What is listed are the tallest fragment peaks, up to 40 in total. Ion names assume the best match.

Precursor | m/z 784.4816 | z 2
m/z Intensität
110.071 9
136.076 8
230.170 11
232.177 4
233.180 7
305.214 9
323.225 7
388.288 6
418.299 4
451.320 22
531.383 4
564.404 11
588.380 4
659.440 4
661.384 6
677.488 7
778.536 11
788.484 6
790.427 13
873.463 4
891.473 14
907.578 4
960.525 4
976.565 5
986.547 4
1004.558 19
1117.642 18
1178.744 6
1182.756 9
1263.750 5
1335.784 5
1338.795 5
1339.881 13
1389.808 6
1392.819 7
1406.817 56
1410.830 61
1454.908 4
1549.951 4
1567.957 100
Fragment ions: y1 451.320 | y2 564.404 | y3 677.488 | y4 778.536 | y5 907.578 | y6 1339.881 | y7 1454.908 | b3 661.384 | b4 790.427 | b5 891.473 | b6 1004.558 | b7 1117.642 | b5-H2O 873.463 | b6-H2O 986.547 | a6 976.565 | parent 1567.957 | tag ion 305.214
Putative peptide: (ac)-ADK(tmtpro)ETLLK(tmtpro) - 0.99
Mods: acetylation on the N-terminus, a TMTpro tag on K3 and a TMTpro tag on K8; Intensity explained: 52%; Bond coverage: 7 of 7; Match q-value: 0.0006; From protein: Protein HTATIP2 (Htatip2, B0BNF8); Protein positions: 2-9; Organism: Rattus norvegicus; Order not fixed by the main ion series: none

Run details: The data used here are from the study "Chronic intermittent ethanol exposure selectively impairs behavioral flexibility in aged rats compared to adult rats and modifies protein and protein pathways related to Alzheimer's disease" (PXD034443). The sample was taken from Rattus norvegicus. Sample details: material: hippocampus; time: aged (70 weeks old at start); tmt mix: ethanol gavage and water gavage rats; fraction: 24. The proteins underwent trypsin digestion. MS/MS acquired on Q Exactive HF.